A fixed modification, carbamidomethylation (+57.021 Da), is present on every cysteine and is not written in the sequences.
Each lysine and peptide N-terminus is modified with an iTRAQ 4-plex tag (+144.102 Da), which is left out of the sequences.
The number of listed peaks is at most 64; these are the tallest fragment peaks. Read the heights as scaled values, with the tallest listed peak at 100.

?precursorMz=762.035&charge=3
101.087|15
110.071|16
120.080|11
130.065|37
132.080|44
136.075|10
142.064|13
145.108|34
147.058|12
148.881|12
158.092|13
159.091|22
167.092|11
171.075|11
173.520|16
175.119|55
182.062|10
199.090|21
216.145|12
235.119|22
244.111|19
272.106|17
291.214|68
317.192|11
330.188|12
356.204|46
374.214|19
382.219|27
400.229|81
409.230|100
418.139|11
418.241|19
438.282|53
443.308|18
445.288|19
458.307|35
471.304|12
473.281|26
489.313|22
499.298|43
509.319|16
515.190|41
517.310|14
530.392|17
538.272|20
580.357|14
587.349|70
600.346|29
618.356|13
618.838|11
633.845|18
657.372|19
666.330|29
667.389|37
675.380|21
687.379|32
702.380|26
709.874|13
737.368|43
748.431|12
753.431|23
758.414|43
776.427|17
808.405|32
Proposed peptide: ATTVTGTPCQEWAAQEPHR [almost certain]
Elemental formula: C94[13C]3H150N29[15N]O32S
Intensity explained: 46%
Backbone bonds with an ion: 13 of 18
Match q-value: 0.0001
Organism: Homo sapiens
Precursor neutral mass: 2283.083 Da
Ions assigned: {"y3": 409.230, "b3-H2O": 400.229, "y1": 175.119, "b4-H2O": 499.298, "b7-H2O": 758.414, "y6": 737.368, "internal PCQE": 515.190, "intact tag": 145.108, "y7": 808.405, "b5-H2O": 600.346, "y5": 666.330, "imm W": 159.091, "a4": 489.313, "b6": 675.380, "y4": 538.272, "b6-H2O": 657.372, "b3": 418.241, "b7": 776.427, "imm H": 110.071, "b4": 517.310, "y1-NH3": 158.092, "b5": 618.356, "b1": 216.145, "a7": 748.431, "internal CQE": 418.139, "b2": 317.192}

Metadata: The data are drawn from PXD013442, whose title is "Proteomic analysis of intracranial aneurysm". Sampled organism(s): Homo sapiens. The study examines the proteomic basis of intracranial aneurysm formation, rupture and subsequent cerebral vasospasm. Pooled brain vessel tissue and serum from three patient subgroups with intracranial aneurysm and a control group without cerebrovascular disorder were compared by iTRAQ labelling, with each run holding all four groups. The sample: material: brain vessel tissue; groups in itraq mix: control and three intracranial aneurysm subgroups (pooled). The protease here was trypsin. Instrument: LTQ Orbitrap, HCD.